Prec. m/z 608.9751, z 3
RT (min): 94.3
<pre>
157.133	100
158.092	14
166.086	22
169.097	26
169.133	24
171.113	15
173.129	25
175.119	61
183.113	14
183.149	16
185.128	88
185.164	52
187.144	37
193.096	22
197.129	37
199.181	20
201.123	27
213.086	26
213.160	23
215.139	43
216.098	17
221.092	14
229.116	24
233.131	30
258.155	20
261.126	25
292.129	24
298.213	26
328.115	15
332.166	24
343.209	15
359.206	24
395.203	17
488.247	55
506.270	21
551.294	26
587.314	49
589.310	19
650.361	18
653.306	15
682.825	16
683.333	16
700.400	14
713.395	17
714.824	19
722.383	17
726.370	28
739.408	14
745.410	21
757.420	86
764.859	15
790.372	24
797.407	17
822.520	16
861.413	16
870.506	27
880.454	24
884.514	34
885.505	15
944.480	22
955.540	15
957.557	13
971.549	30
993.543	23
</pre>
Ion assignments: 175.119 -> y1 +R; 343.209 -> y3 +PA; 506.270 -> y4 +Y; 653.306 -> y5 +M(ox); 790.372 -> y6 +H; 861.413 -> y7 +A; 714.824 -> y12++; 185.128 -> b2 +AL; 298.213 -> b3 +L; 158.092 -> y1-NH3; 589.310 -> y5-CH4SO; 726.370 -> y6-CH4SO; 797.407 -> y7-CH4SO; 944.480 -> y8-CH4SO; 682.825 -> y12-CH4SO++; 157.133 -> a2; 292.129 -> internal GYA; 683.333 -> y12-CH4SO++ 13C
Candidates: {"ALLVGYAEFAHM(ox)YPAR": "high"}
PTMs: oxidation on M12
Theoretical neutral mass: 1823.9029 Da
Matched intensity: 32%
Backbone bonds with an ion: 9 of 15
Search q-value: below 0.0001
Protein: Transcriptional regulator, TetR family (Rmet_5643, Q1LBH4)
Protein's organism: Cupriavidus metallidurans
Measured neutral mass: 1823.903 Da

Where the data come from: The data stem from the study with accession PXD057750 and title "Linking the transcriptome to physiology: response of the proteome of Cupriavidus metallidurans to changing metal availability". The material is from Cupriavidus metallidurans CH34. Sample conditions: medium: Tris-buffered mineral salt medium with sodium gluconate. The enzyme used for digestion was trypsin. Recorded with HCD fragmentation (instrument: Orbitrap Exploris 480).